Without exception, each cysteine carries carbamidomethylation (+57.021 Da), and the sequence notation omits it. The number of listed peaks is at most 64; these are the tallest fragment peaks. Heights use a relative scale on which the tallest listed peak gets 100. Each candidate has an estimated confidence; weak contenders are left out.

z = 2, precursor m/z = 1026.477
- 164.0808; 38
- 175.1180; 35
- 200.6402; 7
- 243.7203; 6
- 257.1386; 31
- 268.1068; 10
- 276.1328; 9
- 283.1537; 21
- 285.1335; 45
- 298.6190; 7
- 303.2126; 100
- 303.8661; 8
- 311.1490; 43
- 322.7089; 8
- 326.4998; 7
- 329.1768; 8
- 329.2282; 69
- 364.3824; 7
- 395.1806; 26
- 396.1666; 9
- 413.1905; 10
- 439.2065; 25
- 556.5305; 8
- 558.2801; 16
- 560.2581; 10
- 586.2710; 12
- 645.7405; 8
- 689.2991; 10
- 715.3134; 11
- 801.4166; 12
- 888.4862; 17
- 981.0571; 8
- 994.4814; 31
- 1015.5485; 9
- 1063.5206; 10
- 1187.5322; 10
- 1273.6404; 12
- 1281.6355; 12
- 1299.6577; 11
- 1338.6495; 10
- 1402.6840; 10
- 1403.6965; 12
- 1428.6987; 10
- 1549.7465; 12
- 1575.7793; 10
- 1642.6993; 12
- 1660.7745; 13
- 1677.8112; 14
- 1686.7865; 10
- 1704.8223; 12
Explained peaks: -
Best match: no peptide assigned
Precursor neutral mass: 2050.939 Da

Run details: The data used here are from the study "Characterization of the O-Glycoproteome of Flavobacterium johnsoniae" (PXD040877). The sample originates from Flavobacterium johnsoniae UW101. The protein sample was treated with trypsin for digestion. The spectra were recorded on Orbitrap Fusion Lumos.